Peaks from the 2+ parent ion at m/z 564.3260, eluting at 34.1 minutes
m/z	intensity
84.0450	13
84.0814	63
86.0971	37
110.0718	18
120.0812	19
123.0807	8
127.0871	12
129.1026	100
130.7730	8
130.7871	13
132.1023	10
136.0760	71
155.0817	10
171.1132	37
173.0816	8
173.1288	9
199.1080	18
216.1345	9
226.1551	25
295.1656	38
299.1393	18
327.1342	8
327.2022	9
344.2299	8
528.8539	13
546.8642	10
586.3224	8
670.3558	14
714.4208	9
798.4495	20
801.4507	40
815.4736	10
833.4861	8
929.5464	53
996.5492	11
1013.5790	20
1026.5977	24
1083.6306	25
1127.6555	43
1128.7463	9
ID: TPKSKKYYL
Assignment confidence: very high
Theoretical neutral mass: 1126.6386 Da
Mass error: -1.1 ppm
Matched intensity: 58%
Cleavages seen: 7 of 8
Precursor neutral mass: 1126.637 Da
Order not shown by the fragments: K6-Y7
Fragment ions: immonium K-NH3 84.08; immonium L/I 86.10; y1 132.10; immonium Y 136.08; a2 171.11; b2 199.11; internal-KS 216.13; internal-PK 226.16; y2 295.17; internal-YY-CO 299.14; internal-YY 327.13; b3 327.20; internal-KSK 344.23; y4 586.32; y5 714.42; y6 801.45; b7-H2O 815.47; b7 833.49; y7 929.55; b8 996.55; y8 1026.60

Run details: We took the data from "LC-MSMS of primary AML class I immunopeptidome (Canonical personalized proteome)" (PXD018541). The sample was taken from Homo sapiens. Experimental condition: material: leukemic blasts; clinical group: acute myeloid leukemia; extract: MHC class I peptides. Keep in mind that nobody digested this sample with a protease before measuring it. The instrument in this experiment was Q Exactive HF.